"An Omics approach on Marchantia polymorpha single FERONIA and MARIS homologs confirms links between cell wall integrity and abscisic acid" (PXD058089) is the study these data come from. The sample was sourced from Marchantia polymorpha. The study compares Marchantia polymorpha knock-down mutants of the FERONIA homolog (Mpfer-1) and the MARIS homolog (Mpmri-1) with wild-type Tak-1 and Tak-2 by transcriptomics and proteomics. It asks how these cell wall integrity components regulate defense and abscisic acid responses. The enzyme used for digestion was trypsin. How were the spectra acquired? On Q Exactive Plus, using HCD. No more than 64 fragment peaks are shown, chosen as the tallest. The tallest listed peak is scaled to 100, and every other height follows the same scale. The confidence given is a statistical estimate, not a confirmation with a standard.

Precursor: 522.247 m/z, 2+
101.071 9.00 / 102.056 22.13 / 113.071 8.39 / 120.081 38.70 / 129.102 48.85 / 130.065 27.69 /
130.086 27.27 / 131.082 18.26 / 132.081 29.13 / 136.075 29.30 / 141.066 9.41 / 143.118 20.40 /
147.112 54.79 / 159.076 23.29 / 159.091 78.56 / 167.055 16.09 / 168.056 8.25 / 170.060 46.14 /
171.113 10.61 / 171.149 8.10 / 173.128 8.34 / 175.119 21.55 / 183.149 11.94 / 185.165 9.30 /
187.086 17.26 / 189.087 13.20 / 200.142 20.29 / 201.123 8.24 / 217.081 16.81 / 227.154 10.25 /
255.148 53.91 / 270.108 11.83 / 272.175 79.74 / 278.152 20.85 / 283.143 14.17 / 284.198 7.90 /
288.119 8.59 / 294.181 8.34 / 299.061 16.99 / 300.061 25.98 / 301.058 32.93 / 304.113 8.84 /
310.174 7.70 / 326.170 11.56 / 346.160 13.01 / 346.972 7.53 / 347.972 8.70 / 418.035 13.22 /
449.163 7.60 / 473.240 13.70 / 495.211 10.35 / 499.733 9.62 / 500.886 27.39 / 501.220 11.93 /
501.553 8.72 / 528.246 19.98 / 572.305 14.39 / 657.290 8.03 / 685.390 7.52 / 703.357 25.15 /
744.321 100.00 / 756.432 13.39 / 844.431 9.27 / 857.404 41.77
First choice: WLSESYMK
Certainty: confident
PTMs: none | Chemical formula: C48H70N10O14S | Intensity explained: 40% | Bond coverage: 6 of 7 | Taxon: Marchantia polymorpha | Observed mass: 1042.479 Da | Stretches of unproven order: S5-Y6
Interpreted peaks: [(744.321, "y6"), (272.175, "a2"), (159.091, "immonium W"), (147.112, "y1"), (129.102, "y1-H2O"), (857.404, "y7"), (136.075, "immonium Y"), (130.086, "y1-NH3"), (102.056, "immonium E"), (278.152, "y2"), (528.246, "y4"), (304.113, "SES internal"), (657.290, "y5")]